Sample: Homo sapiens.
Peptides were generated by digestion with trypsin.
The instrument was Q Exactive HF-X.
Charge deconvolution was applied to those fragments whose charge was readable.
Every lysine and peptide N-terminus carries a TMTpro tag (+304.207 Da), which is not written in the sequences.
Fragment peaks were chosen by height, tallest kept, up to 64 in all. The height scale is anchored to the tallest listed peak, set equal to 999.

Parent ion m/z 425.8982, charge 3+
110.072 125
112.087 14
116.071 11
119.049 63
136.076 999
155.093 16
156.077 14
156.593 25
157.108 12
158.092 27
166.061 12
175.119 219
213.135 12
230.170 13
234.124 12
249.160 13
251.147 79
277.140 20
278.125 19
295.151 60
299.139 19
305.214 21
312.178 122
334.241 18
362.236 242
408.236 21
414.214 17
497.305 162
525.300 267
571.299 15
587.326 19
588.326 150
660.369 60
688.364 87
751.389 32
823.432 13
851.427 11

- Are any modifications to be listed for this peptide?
  No, there is none to report.

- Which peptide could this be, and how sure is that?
  1. GYYYLHR (prob. 0.99)

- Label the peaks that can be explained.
  y1 (175.119) | y2 (312.178) | y2 2+ (156.593) | y3 2+ (213.135) | y4 (588.326) | y5 (751.389) | b1 (362.236) | b2 (525.300) | b3 (688.364) | b4 (851.427) | y1-H2O (157.108) | y1-NH3 (158.092) | y2-NH3 (295.151) | y3-NH3 (408.236) | y4-NH3 (571.299) | a1 (334.241) | a2 (497.305) | a3 (660.369) | a4 (823.432) | internal YLH (414.214) | Imm-H (110.072) | Imm-R-NH3 (112.087) | Imm-Y (136.076) | whole tag (305.214)

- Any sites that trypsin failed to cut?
  No.

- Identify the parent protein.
  Cathepsin F (CTSF, Q9UBX1), residues 461 to 467.

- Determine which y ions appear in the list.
  y1, y2, y3, y4 and y5.